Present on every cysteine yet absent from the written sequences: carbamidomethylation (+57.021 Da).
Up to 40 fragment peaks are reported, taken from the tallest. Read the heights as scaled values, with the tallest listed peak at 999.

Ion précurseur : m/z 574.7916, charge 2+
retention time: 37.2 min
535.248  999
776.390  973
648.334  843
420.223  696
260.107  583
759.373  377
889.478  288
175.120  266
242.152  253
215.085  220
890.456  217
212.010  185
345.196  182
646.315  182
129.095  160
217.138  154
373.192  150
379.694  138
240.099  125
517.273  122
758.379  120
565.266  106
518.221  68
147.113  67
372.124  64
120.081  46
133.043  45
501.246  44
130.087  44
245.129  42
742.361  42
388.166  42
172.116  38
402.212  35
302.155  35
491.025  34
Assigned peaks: 175.120: y1, 420.223: y4, 535.248: y5, 648.334: y6, 776.390: y7, 889.478: y8, 260.107: b3, 373.192: b4, 501.246: b5, 245.129: y2-NH3, 402.212: y4-H2O, 518.221: y5-NH3, 758.379: y7-H2O, 759.373: y7-NH3, 379.694: y7-H2O(2+), 345.196: a4, 242.152: internal IQ, 302.155: internal GMI
Ranking:
  AGMIQIN[Deamidated]GTSR 99%
Formula: C46H81N15O17S; Monoisotopic mass: 1147.5656 Da; Intensity explained: 76%; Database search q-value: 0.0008; Source protein: aldehyde dehydrogenase (NAD(+)) (BruAb2_0555, Q578G2); Residues: 408-418; Measured neutral mass: 1147.569 Da; Order not fixed by the main ion series: A1-M3, G8-S10

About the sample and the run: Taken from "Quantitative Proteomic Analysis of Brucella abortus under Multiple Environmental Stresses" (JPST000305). Sample organism: Brucella abortus. Sample conditions: strain: 104-M; material: cells. Digestion: trypsin. Source instrument: Q Exactive.